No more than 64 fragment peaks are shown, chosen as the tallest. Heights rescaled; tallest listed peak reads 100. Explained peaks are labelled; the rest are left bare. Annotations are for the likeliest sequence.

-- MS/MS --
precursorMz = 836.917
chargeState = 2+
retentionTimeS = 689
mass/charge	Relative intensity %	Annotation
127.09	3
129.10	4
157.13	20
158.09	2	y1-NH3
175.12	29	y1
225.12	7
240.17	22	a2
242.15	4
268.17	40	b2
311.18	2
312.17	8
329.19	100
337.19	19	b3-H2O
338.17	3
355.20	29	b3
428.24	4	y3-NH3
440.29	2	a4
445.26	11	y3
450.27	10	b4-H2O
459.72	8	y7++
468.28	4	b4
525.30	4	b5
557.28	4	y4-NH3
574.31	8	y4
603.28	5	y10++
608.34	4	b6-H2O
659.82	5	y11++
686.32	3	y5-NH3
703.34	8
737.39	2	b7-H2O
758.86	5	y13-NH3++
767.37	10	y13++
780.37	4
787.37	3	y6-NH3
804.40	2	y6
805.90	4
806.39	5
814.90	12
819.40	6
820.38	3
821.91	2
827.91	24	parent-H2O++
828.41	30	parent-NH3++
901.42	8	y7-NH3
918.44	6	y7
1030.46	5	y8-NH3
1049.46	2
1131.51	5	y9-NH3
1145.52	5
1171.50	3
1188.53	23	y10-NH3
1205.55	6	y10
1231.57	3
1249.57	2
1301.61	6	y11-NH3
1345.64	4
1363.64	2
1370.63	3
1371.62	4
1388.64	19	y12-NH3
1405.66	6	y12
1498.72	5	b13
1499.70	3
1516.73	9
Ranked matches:
  (+26.02)-LQSIGTENTEENRR, fairly confident
PTMs: an acetaldehyde adduct on the N-terminus
Calculated monoisotopic mass: 1671.8176 Da
Matched intensity: 62%
Backbone bonds with an ion: 10 of 13
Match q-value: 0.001
From protein: Fructose-bisphosphate aldolase A (ALDOA, P04075)
Protein positions: 44-57
Species: Homo sapiens
Order not shown by the fragments: T6-E7, T9-E10, N12-R13

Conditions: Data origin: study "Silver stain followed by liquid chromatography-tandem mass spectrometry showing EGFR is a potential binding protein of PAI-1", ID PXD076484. Sample organism: Homo sapiens. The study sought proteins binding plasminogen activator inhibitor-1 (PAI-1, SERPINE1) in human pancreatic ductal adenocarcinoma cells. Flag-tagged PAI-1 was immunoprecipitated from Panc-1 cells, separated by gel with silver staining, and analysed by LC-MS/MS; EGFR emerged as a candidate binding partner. Protein digestion was performed with trypsin. Acquired on Q Exactive Plus with HCD.